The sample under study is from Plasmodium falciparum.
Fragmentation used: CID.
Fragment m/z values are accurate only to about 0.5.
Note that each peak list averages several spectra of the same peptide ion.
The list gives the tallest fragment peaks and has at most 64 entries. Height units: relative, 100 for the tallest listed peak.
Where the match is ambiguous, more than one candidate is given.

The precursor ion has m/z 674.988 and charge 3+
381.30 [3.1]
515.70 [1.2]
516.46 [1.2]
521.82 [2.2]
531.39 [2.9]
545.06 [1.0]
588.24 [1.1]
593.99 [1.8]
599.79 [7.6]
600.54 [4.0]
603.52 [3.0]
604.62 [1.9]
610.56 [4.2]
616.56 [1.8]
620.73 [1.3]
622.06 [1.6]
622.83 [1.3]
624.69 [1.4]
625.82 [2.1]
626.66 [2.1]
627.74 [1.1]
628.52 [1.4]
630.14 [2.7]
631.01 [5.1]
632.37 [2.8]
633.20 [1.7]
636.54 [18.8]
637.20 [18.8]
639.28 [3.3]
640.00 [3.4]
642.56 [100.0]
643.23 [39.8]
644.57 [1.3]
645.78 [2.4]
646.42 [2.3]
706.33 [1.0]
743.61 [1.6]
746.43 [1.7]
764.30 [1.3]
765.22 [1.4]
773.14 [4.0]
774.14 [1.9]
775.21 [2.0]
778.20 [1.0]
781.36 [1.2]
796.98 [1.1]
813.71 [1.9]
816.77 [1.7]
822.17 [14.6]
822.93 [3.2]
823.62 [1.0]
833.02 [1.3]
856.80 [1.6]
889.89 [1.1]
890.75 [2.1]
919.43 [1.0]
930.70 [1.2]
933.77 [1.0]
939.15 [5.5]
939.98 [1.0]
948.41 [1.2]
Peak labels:
381.30,y3+
531.39,y9++
610.56,b10-H3PO4++
639.28,y11++
642.56,precursor-H3PO4+++
773.14,b13-H3PO4++
822.17,b13++
939.15,b15++
Ranking: {"RHT[Phospho]RDSEAQRLPDSFK": "medium", "RHTRDS[Phospho]EAQRLPDSFK": "very low"}
Too few site-determining ions to place the modification firmly.